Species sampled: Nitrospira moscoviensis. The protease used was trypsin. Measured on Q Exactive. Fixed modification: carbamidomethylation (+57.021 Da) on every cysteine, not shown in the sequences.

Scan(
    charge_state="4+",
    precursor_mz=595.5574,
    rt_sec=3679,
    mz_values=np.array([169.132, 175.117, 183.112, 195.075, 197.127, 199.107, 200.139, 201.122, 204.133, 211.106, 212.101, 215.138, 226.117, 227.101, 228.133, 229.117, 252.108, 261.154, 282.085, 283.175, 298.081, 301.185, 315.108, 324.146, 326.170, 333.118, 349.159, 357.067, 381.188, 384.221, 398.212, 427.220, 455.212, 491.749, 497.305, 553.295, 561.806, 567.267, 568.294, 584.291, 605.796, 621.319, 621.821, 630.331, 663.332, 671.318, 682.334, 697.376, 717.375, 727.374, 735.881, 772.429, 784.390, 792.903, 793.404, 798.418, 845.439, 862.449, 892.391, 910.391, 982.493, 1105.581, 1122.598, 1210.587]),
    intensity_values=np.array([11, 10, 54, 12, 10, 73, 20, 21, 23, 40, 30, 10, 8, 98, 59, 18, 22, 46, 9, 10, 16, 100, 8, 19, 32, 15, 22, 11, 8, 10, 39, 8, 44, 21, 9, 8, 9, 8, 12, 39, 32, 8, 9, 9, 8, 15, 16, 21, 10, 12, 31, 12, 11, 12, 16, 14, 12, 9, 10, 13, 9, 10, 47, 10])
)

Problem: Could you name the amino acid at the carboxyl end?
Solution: The residue is lysine (K).

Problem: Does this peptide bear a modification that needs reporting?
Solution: No modifications to list.

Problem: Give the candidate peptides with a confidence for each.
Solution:
1. INPEVEINPNHPNLTIWHNK (99%)

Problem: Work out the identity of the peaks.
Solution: 200.139 -> a2; 211.106 -> b2-NH3; 228.133 -> b2; 261.154 -> y2; 326.170 -> int. PEV; 349.159 -> int. PNH; 381.188 -> y3-NH3; 398.212 -> y3; 455.212 -> int. PEVE; 553.295 -> b5; 561.806 -> y9^2; 567.267 -> y4-NH3; 568.294 -> int. PEVEI; 584.291 -> y4; 621.319 -> y10-H2O^2; 621.821 -> y10-NH3^2; 630.331 -> y10^2; 682.334 -> b6; 697.376 -> y5; 727.374 -> y12-NH3^2; 735.881 -> y12^2; 784.390 -> y13-NH3^2; 792.903 -> y13^2; 793.404 -> y13^2 isotope; 798.418 -> y6; 982.493 -> b17-H2O^2; 1105.581 -> y9-NH3; 1122.598 -> y9

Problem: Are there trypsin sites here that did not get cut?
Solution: Zero.

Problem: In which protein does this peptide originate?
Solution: Pyruvate:ferredoxin oxidoreductase delta subunit (PorD) (porD, A0A0K2G8I3), residues 112 to 131.

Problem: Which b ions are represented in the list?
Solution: b2, b5 and b6.

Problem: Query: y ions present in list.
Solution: y2, y3, y4, y5, y6, y9, y10, y12 and y13.